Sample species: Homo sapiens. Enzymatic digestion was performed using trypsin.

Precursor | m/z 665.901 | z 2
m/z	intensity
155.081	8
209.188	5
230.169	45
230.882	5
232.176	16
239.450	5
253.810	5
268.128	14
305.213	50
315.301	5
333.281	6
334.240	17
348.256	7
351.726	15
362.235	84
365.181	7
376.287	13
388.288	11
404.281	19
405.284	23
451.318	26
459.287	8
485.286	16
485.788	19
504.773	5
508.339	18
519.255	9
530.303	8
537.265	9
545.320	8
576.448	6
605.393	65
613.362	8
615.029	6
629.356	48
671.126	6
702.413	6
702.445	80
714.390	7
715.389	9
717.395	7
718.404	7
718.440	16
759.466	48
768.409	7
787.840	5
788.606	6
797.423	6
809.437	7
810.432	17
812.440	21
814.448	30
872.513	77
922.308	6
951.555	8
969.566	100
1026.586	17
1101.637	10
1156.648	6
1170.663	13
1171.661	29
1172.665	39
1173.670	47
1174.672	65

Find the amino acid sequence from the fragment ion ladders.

Precursor neutral mass is 1329.787 Da (m/z 665.901, charge state 2+).

y series, read from the C-terminus, starting from water plus a proton (19.018):
y1 451.318: +432.300 = K(+304.21)
y2 508.339: +57.021 = G
y3 605.393: +97.054 = P
y4 702.445: +97.052 = P
y5 759.466: +57.021 = G
y6 872.513: +113.047 = P(+15.99)
y7 969.566: +97.053 = P
Last y ion to whole peptide (MH+): 361.23 = G with the terminal +304.21

b ions in order from the N-terminus, measured from a proton (1.007):
b1 362.235: +361.228 = G with the terminal +304.21
b2 459.287: +97.052 = P
b(n) 629.356: +170.069 = an unread stretch

Peptide match [+304.2071]-GPP[+15.9949]GPPGK[+304.2071]; calc. mass 1329.790 Da.

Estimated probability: 0.90
Explained peaks:
- y1+ +K[+304.2071], 451.318
- y2+ +G, 508.339
- y3+ +P, 605.393
- y4+ +P, 702.445
- y4++, 351.726
- y5+ +G, 759.466
- y6+ +P[+15.9949], 872.513
- y7+ +P, 969.566
- y7++, 485.286
- b1+ +[+304.2071]-G, 362.235
- b2+ +P, 459.287
- b4+ +P[+15.9949]G, 629.356
- a1+, 334.240
- int(GP), 155.081
- int(PP[+15.9949]G), 268.128
- int(PP[+15.9949]GP), 365.181
- int(PP[+15.9949]GPPG), 519.255
- cleaved tag, 305.213
- y7++ 13C, 485.788